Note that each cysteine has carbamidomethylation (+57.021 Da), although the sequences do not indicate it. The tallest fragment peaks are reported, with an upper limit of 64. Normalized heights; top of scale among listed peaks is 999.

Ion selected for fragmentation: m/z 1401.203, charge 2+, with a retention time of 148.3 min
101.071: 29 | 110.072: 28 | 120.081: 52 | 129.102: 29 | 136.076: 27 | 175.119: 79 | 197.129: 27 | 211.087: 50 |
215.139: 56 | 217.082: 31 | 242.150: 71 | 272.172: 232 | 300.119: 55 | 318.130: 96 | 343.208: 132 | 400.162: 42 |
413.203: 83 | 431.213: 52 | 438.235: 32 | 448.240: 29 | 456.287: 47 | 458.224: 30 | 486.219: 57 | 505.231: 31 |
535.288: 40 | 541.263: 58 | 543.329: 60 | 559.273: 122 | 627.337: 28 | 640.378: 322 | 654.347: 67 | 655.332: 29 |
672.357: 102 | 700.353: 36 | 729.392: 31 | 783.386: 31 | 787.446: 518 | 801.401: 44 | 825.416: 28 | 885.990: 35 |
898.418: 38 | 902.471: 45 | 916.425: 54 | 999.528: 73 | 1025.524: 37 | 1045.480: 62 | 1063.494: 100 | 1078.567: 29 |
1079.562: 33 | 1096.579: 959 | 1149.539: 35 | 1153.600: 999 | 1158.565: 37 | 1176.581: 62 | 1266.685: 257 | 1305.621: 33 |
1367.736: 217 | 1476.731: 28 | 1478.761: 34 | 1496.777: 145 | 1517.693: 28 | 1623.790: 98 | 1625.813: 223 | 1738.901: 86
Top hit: TDTLQIEDFLEETLGPPDFPSLAPR
Certainty: 99%
Close rivals: none
Calculated monoisotopic mass: 2800.3807 Da
Share of listed intensity explained: 90%
Protein match: Chloride intracellular channel protein 3 (CLIC3, O95833)
Location: 73-97
Organism: Homo sapiens
Order not fixed by the main ion series: T1-D2, S21-L22
Identified fragments:
101.071 immonium Q
120.081 immonium F
175.119 y1
197.129 int(TL-H2O)
215.139 int(TL)
217.082 b2
242.150 int(LQ)
272.172 y2
300.119 b3-H2O
318.130 b3
343.208 y3
413.203 b4-H2O
431.213 b4
458.224 int(DTLQ)
486.219 int(QIED)
505.231 int(IEDF)
541.263 b5-H2O
543.329 y5
559.273 b5
640.378 y6
654.347 b6-H2O
655.332 b6-NH3
672.357 b6
783.386 b7-H2O
787.446 y7
801.401 b7
898.418 b8-H2O
902.471 y8
916.425 b8
999.528 y9
1045.480 b9-H2O
1063.494 b9
1078.567 y10-H2O
1079.562 y10-NH3
1096.579 y10
1153.600 y11
1158.565 b10-H2O
1176.581 b10
1266.685 y12
1305.621 b11
1367.736 y13
1478.761 y14-H2O
1496.777 y14
1517.693 b13-H2O
1625.813 y15
1738.901 y16

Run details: Derived from Homo sapiens. Sample details: material: stimulated saliva; extract: LysC and trypsin digest; method: nano-LC C18 reversed phase, Q Exactive HF, top12 DDA HCD. Proteolysis was carried out with trypsin. Fragmentation by HCD.